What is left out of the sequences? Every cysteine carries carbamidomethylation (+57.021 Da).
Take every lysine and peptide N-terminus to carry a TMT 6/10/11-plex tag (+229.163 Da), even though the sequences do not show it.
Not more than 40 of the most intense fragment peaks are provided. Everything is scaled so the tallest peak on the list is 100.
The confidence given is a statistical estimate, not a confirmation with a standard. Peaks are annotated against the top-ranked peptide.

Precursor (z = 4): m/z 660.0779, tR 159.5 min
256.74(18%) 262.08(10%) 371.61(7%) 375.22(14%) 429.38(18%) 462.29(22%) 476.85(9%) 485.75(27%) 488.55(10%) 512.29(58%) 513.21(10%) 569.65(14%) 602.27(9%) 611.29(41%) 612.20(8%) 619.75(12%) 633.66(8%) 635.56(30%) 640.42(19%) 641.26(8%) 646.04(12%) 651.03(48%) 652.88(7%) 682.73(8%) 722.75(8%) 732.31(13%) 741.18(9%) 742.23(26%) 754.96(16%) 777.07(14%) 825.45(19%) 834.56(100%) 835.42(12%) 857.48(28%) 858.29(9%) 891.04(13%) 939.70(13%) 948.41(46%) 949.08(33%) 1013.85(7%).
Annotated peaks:
y2: 262.08
y3: 375.22
y4: 512.29
y4^2+: 256.74
y5: 611.29
y6^2+: 371.61
y7: 857.48
y7^2+: 429.38
y8^2+: 485.75
b6^2+: 462.29
b9^2+: 619.75
b11^2+: 777.07
b12^2+: 834.56
b13^2+: 891.04
b14^2+: 948.41
b15^2+: 1013.85
b12-18^2+: 825.45
b8^2+ or y10-18^2+: 569.65
y4 iso1: 513.21
y5 iso1: 612.20
y7 iso1: 858.29
Leading candidate: VPRPEDTLTY[+79.9663]ADLDMVHLSR, 0.95
Molecular formula: C109[13C]4H183N29[15N]O38PS
Precursor mass error: -1.8 ppm
Intensity explained: 62%
Cleavages seen: 10 of 19
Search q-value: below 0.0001
Neutral mass: 2636.282 Da
Order not fixed by the main ion series: V1-D6, T7-T9, Y10-A11, S19-R20

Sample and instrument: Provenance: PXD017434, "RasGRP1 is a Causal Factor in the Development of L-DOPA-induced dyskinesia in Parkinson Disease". Species sampled: Mus musculus. Experimental condition: material: striatum; treatment: L-DOPA; extract: phosphopeptide enrichment (Fe-NTA). Protease: trypsin. Recorded with CID fragmentation (instrument: Orbitrap Fusion). Fragment m/z values are accurate only to about 0.5.